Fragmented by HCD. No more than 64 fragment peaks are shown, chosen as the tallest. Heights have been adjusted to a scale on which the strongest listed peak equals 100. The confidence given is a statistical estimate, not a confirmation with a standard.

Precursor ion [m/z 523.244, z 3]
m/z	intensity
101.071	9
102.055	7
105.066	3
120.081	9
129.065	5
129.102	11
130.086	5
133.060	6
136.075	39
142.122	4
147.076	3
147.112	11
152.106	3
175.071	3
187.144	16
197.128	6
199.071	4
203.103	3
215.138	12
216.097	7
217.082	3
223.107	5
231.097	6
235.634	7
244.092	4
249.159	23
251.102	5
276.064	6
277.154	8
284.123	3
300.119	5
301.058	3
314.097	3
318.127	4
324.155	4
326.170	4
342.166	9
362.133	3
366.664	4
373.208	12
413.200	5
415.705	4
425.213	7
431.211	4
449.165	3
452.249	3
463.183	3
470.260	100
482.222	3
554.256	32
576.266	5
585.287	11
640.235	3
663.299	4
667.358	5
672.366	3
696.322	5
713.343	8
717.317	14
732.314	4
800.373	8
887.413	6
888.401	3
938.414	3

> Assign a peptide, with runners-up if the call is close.
LTESYSSSQDPPEK, very high, 99%

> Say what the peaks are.
101.071 → immonium Q
102.055 → immonium E
129.102 → y1-H2O
130.086 → y1-NH3
136.075 → immonium Y
147.076 → int(SS-CO)
147.112 → y1
175.071 → int(SS)
187.144 → a2
197.128 → b2-H2O
199.071 → int(ES-H2O)
203.103 → int(TE-CO)
215.138 → b2
216.097 → int(SQ)
217.082 → int(ES)
223.107 → int(SY-CO)
231.097 → int(TE)
235.634 → y4++
244.092 → int(QD)
251.102 → int(SY)
300.119 → int(TES-H2O)
318.127 → int(TES)
324.155 → int(PPE)
326.170 → b3-H2O
373.208 → y3
413.200 → b4-H2O
431.211 → b4
452.249 → y4-H2O
470.260 → y4
576.266 → b5-H2O
585.287 → y5
663.299 → b6-H2O
696.322 → y6-NH3
713.343 → y6
800.373 → y7
887.413 → y8

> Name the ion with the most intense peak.
It is y4 at m/z 470.260: the last 4 residues (PPEK), charge 1+.

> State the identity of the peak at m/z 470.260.
The ion y4 gives the peak at m/z 470.260; it corresponds to the last 4 residues (PPEK), charge 1+.